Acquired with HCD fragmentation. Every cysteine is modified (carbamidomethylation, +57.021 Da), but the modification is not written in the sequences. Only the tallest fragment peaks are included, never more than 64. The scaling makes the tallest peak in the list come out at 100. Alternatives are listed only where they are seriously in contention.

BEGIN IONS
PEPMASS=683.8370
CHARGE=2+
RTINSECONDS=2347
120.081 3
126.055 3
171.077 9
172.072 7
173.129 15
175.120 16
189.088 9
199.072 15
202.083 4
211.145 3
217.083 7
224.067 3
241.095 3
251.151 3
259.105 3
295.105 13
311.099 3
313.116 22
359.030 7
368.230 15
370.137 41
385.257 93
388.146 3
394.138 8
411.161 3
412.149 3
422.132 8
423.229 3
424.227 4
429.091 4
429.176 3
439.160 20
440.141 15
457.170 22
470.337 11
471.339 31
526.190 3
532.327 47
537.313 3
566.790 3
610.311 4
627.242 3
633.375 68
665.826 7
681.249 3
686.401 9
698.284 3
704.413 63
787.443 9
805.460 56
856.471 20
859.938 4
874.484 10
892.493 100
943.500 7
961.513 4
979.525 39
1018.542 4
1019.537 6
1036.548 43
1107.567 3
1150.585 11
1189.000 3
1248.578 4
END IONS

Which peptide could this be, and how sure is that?
ESNGSSTATFPLR
Reliability: 0.99

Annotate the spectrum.
immonium F 120.081
int. NG 172.072
y1 175.120
a2 189.088
b2-H2O 199.072
int. SN 202.083
int. PL 211.145
b2 217.083
int. SNG-H2O 241.095
int. SNG 259.105
b3-H2O 313.116
y3-NH3 368.230
b4-H2O 370.137
y3 385.257
b4 388.146
b5-H2O 457.170
y4 532.327
y11-H2O++ 566.790
y12-H2O++ 610.311
y5 633.375
y6-H2O 686.401
y6 704.413
y7-H2O 787.443
y7 805.460
y8-H2O 874.484
y8 892.493
y9-H2O 961.513
y9 979.525
y10-H2O 1018.542
y10 1036.548
y11 1150.585

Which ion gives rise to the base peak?
m/z 892.493: y8, the last 8 residues (STATFPLR), charge 1+.